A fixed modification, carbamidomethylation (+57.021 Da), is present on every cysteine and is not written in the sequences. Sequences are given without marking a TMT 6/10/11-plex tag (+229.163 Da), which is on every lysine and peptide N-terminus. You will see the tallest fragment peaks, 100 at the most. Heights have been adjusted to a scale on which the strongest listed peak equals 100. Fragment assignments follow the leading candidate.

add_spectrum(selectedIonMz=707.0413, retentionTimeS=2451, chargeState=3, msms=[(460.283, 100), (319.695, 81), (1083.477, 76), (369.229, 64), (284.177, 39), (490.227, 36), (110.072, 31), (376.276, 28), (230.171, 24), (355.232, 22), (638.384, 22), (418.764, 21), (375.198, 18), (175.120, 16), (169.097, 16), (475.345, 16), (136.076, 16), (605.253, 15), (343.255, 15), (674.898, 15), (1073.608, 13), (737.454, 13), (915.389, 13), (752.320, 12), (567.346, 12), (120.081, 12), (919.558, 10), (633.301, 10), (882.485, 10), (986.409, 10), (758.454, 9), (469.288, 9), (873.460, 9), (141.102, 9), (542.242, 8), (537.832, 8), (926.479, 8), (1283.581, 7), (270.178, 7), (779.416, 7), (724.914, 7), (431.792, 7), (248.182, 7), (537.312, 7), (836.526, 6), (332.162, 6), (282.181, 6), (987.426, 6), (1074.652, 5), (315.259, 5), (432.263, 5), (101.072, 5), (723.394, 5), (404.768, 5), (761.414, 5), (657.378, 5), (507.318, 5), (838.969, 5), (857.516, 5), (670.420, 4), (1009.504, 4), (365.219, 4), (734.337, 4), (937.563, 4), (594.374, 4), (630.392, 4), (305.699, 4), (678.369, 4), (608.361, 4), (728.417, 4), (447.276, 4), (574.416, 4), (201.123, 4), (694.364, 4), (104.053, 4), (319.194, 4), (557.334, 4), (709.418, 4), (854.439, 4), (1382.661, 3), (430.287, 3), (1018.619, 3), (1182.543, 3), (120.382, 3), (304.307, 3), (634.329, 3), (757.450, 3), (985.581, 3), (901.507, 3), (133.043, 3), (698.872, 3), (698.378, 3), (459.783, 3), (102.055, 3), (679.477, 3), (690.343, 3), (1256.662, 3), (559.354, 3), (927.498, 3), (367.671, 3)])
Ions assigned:
m/z 175.120: y1
m/z 559.354: y5
m/z 630.392: y6
m/z 758.454: y7
m/z 857.516: y8
m/z 985.581: y9
m/z 734.337: b4
m/z 101.072: imm. Q
m/z 102.055: imm. E
m/z 104.053: imm. M
m/z 230.171: cleaved tag
Peptide matches:
- ENM[Oxidation]NLSEAQVQALALSR - probable, 90%
Chemical formula: C85[13C]4H152N25[15N]O31S | Calculated mass: 2118.0942 Da | Matched intensity: 7% | Backbone bonds with an ion: 7 of 16 | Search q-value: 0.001 | Source protein: Transcriptional regulator ATRX (Atrx, A0A8I6GFB1) | Protein positions: 2339-2355 | Stretches of unproven order: E1-N4, L5-A8, L13-S16

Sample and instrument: Sample organism: Rattus norvegicus. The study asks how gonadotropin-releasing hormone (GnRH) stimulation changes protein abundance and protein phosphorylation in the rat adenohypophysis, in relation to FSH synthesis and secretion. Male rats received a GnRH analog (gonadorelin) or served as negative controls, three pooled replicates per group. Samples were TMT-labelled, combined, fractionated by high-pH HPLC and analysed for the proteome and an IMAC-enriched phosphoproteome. Experimental condition: material: adenohypophysis; multiplexed conditions: negative control and GnRH (gonadorelin) treated. The proteins were cleaved with trypsin. Measured on Q Exactive HF (HCD).